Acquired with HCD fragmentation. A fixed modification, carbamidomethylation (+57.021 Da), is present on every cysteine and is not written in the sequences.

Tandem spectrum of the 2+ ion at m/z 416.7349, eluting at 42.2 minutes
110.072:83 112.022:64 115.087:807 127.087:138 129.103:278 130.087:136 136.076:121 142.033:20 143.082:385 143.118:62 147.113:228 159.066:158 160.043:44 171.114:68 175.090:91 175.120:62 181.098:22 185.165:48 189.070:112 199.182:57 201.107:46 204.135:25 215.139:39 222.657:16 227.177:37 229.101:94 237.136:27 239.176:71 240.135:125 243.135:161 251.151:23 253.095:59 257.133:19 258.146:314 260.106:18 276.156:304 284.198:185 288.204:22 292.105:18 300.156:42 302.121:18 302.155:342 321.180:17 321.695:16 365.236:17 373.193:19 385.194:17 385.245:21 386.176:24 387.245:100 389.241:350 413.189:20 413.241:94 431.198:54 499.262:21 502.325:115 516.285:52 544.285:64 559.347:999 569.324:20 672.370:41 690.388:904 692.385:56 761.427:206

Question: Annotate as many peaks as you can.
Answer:
- 115.087: a2
- 129.103: y1-H2O
- 130.087: y1-NH3
- 143.082: b2
- 143.118: int(GL-CO)
- 147.113: y1
- 171.114: int(GL)
- 189.070: int(MG)
- 199.182: int(LL-CO)
- 215.139: int(LE-CO)
- 227.177: int(LL)
- 243.135: int(LE)
- 258.146: y2-H2O
- 260.106: int(AMG)
- 276.156: y2
- 284.198: int(GLL)
- 302.155: int(MGL)
- 373.193: int(AMGL)
- 389.241: y3
- 413.241: int(GLLE)
- 502.325: y4
- 559.347: y5
- 690.388: y6
- 761.427: y7

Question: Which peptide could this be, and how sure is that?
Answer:
  AAMGLLEK - very strong